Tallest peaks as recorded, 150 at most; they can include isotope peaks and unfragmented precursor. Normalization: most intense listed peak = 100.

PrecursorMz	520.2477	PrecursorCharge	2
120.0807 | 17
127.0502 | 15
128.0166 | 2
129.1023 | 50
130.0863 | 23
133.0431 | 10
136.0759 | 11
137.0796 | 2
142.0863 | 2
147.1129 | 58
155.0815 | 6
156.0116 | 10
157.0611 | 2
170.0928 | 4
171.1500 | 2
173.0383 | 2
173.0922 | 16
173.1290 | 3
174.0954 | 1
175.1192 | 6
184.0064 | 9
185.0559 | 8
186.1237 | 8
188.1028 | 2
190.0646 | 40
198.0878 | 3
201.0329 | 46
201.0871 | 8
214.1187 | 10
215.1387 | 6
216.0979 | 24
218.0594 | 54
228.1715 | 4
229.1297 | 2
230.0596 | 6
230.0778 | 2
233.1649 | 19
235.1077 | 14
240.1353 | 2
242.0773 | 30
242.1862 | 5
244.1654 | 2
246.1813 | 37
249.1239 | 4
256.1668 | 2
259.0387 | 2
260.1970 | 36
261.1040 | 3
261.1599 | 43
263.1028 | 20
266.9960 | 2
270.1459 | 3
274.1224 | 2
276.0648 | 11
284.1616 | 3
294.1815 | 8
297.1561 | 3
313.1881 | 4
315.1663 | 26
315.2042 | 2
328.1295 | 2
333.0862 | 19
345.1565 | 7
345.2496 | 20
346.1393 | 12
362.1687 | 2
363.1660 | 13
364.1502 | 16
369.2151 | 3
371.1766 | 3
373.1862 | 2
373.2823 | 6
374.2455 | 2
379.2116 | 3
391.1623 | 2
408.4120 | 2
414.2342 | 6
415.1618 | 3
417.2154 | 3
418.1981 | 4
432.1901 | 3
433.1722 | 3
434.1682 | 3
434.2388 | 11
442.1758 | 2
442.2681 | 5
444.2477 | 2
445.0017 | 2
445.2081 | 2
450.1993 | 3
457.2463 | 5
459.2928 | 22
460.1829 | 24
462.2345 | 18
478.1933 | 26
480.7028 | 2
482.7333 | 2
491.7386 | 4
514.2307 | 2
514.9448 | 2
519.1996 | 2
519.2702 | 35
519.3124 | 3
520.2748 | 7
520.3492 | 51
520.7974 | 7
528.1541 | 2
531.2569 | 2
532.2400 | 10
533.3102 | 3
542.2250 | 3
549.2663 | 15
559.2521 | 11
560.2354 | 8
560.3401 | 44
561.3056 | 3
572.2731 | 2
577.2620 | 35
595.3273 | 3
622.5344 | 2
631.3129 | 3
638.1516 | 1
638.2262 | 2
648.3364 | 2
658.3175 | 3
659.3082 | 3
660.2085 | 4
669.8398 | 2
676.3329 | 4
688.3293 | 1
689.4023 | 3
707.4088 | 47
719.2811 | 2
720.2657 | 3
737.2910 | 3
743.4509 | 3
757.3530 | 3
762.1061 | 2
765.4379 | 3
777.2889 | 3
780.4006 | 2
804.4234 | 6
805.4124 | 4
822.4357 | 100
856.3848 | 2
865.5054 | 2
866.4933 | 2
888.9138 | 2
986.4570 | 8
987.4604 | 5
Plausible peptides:
1) GC(cam)DFTNVVK (secure, 99%)
Mods: carbamidomethylation on C2
Theoretical neutral mass: 1038.4804 Da
Bond coverage: 8 of 8
From protein: 2-iminobutanoate/2-iminopropanoate deaminase (RIDA, P52758)
Protein positions: 70-78
Species: Homo sapiens
Neutral mass: 1038.481 Da
Stretches of unproven order: none
Peak identities:
y1 147.11
y2 246.18
y3 345.25
y4 459.29
y5 560.34
y6 707.41
y7 822.44
y8^2 491.74
b2 218.06
b3 333.09
y1-H2O 129.10
y1-NH3 130.09
y2-H2O 228.17
y4-NH3 442.27
y6-H2O 689.40
y7-H2O 804.42
y7-NH3 805.41
y8-H2O^2 482.73
b7-NH3 777.29
a2 190.06
TNV-H2O internal 297.16
NVV internal 313.19
TNV internal 315.17
FTN-H2O internal 345.16
DFT-H2O internal 346.14
FTN internal 363.17
DFT internal 364.15
TNVV internal 414.23
FTNV internal 462.23
DFTN internal 478.19
Imm-F 120.08
Imm-C(cam) 133.04

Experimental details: Sample species: Homo sapiens. Fragmentation technique: HCD.